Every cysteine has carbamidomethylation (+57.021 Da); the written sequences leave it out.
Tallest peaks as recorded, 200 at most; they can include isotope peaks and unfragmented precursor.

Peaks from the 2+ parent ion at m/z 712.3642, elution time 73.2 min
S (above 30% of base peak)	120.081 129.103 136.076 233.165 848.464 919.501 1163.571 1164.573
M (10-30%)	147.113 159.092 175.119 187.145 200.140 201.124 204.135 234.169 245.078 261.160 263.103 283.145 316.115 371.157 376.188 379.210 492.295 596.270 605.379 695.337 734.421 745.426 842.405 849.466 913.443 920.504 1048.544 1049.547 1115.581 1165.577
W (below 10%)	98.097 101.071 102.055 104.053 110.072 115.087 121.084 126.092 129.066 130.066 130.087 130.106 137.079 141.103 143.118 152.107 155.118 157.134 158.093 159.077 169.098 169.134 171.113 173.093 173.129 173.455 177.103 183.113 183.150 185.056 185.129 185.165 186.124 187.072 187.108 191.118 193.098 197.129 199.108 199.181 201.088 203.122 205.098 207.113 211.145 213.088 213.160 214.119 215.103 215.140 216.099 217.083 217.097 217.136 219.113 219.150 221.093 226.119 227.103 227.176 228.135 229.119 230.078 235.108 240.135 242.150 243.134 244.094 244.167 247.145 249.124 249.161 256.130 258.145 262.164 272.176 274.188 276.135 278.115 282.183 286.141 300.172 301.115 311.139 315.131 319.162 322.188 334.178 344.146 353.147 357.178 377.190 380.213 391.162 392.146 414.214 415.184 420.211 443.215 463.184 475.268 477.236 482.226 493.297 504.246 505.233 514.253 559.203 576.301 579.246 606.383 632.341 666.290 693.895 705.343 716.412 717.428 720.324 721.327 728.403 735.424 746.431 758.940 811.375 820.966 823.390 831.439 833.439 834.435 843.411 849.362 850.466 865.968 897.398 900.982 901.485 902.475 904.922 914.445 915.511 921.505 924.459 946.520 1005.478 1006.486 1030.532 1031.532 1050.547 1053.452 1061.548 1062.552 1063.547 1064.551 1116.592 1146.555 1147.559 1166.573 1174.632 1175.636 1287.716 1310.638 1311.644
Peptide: LFDEANEILGFR (0.99)
Chemical formula: C65H98N16O20; Theoretical neutral mass: 1422.7143 Da; Mass error: -0.3 ppm; Observed mass: 1422.714 Da; Residues whose order the peaks leave open: none
Fragment assignments:
102.055,immonium E
120.081,immonium F
121.084,immonium F M+1
143.118,int. LG-28
158.093,y1-17
171.113,int. LG
173.093,int. EA-28
175.119,y1
177.103,int. GF-28
199.181,int. IL-28
201.088,int. EA
205.098,int. GF
215.140,int. EI-28
216.099,int. NE-28
217.083,int. DE-28
227.176,int. IL
233.165,a2
234.169,a2 M+1
235.108,int. FD-28
243.134,int. EI
244.094,int. NE
245.078,int. DE
261.160,b2
262.164,b2 M+1
263.103,int. FD
315.131,int. EAN
316.115,int. DEA
322.188,y2
357.178,int. NEI
376.188,b3
377.190,b3 M+1
379.210,y3
380.213,y3 M+1
392.146,int. FDE
463.184,int. FDEA
475.268,y4-17
477.236,a4
492.295,y4
493.297,y4 M+1
505.233,b4
605.379,y5
606.383,y5 M+1
716.412,y6-18
734.421,y6
735.424,y6 M+1
831.439,y7-17
848.464,y7
849.466,y7 M+1
850.466,y7 M+2
901.485,y8-18
902.475,y8-17
919.501,y8
920.504,y8 M+1
921.505,y8 M+2
1030.532,y9-18
1031.532,y9-18 M+1
1048.544,y9
1049.547,y9 M+1
1050.547,y9 M+2
1146.555,y10-17
1147.559,y10-17 M+1
1163.571,y10
1164.573,y10 M+1
1165.577,y10 M+2
1166.573,y10 M+3
1310.638,y11
1311.644,y11 M+1

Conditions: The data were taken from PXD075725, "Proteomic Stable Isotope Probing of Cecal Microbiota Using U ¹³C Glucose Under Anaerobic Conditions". The sample: organism: mouse cecal microbiota; treatment: 100% U-13C glucose labelling; medium: deoxygenated M9 medium with 0.3 g/L sodium thioglycolate; setting: anaerobic incubation. Digestion enzyme: trypsin. The measurements used Orbitrap Fusion Lumos as the mass spectrometer and HCD for fragmentation.